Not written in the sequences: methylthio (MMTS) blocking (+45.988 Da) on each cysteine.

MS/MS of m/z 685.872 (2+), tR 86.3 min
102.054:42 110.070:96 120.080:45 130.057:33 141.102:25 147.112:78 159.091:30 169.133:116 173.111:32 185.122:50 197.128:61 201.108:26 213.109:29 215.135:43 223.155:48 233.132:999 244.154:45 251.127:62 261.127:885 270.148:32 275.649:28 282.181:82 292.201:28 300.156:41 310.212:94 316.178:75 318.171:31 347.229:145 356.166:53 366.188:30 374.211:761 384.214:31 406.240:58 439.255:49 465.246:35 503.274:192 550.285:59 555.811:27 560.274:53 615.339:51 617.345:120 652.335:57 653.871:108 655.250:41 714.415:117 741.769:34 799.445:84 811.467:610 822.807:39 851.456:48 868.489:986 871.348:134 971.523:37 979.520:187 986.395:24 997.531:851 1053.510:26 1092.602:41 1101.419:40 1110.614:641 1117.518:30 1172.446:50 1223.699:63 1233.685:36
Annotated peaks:
- 233.13: a2
- 868.49: y9
- 261.13: b2
- 997.53: y10
- 374.21: b3
- 1110.61: y11
- 811.47: y8
- 979.52: y10-H2O
- 347.23: y3
- 714.42: y7
- 653.87: prec-CH4SO²⁺
- 310.21: b3-CH4SO
- 147.11: y1
- 1223.70: y12
- 197.13: b2-CH4SO
- 406.24: y8²⁺
- 560.27: b5
- 439.26: b4-CH4SO
- 851.46: y9-NH3
- 102.05: E immonium
- 300.16: int. LEG
- 1092.60: y11-H2O
- 465.25: int. PPNGV
- 555.81: y11²⁺
Top hit: M[Oxidation]LLEGPPNGVSLK, probability 0.99
PTMs: oxidation on M1
Molecular formula: C60H103N15O19S
Backbone bonds with an ion: 8 of 12
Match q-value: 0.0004
From protein: Sushi domain-containing protein (HPBE_LOCUS1973, A0A183F730)
Residues: 1-13
Taxon: Heligmosomoides polygyrus
Neutral mass: 1369.729 Da

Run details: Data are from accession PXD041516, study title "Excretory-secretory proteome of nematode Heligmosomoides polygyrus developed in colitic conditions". Sampled organism(s): Heligmosomoides polygyrus bakeri. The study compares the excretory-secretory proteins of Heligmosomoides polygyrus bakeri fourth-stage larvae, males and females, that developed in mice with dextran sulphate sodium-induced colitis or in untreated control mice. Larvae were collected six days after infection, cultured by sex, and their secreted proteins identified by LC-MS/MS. The sample: material: excretory-secretory products; time: L4 stage (6 days post infection). Digest: trypsin. Acquisition was done on LTQ Orbitrap Elite.